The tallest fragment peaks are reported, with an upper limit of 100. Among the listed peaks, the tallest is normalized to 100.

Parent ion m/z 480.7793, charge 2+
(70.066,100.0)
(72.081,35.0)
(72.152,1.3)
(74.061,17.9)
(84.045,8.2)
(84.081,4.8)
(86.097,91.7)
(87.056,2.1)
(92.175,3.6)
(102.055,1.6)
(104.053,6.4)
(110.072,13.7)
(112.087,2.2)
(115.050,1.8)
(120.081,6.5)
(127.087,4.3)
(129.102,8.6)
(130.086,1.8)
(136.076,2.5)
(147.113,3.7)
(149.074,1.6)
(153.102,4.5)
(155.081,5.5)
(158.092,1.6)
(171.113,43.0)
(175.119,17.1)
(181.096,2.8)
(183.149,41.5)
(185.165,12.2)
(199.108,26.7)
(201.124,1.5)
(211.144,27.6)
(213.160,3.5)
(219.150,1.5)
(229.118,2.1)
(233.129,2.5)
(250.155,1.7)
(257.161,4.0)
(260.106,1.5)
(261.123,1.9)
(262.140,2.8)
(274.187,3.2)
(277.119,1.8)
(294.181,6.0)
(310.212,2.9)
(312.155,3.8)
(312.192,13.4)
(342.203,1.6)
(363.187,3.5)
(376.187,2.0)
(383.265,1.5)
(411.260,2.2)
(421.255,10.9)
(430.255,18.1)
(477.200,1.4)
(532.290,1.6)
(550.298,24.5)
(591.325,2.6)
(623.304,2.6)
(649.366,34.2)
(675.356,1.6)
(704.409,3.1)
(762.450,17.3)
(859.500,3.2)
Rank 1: TPLVEFVR 0.99
Mods: none; Monoisotopic mass: 959.5440 Da; Error: +0.0 ppm; Bond coverage: 7 of 7; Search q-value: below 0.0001; Species: Aliivibrio salmonicida; Measured neutral mass: 959.544 Da; Order not shown by the fragments: none
Ion assignments: 70.066 -> Imm-P | 72.081 -> Imm-V | 74.061 -> a1 | 84.045 -> Imm-E-H2O | 86.097 -> Imm-L/I | 102.055 -> Imm-E | 112.087 -> Imm-R-NH3 | 120.081 -> Imm-F | 158.092 -> y1-NH3 | 171.113 -> a2 | 175.119 -> y1 | 181.096 -> b2-H2O | 183.149 -> PL-CO internal | 185.165 -> LV-CO internal | 199.108 -> b2 | 201.124 -> VE-CO internal | 211.144 -> PL internal | 213.160 -> LV internal | 229.118 -> VE internal | 257.161 -> y2-NH3 | 274.187 -> y2 | 277.119 -> EF internal | 294.181 -> b3-H2O | 310.212 -> PLV internal | 312.192 -> b3 | 342.203 -> LVE internal | 376.187 -> VEF internal | 383.265 -> a4 | 411.260 -> b4 | 421.255 -> y3 | 430.255 -> y7²⁺ | 532.290 -> y4-H2O | 550.298 -> y4 | 649.366 -> y5 | 762.450 -> y6 | 859.500 -> y7

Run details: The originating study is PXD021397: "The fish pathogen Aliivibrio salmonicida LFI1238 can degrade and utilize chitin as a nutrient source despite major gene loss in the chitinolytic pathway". The sample was prepared from Aliivibrio salmonicida LFI1238. Recorded for this sample: strain: LFI1238; medium: minimal medium with 1% beta-chitin as sole carbon source; time: mid-exponential phase. The enzyme used for digestion was trypsin. Fragmentation was carried out by HCD, with Q Exactive as the instrument.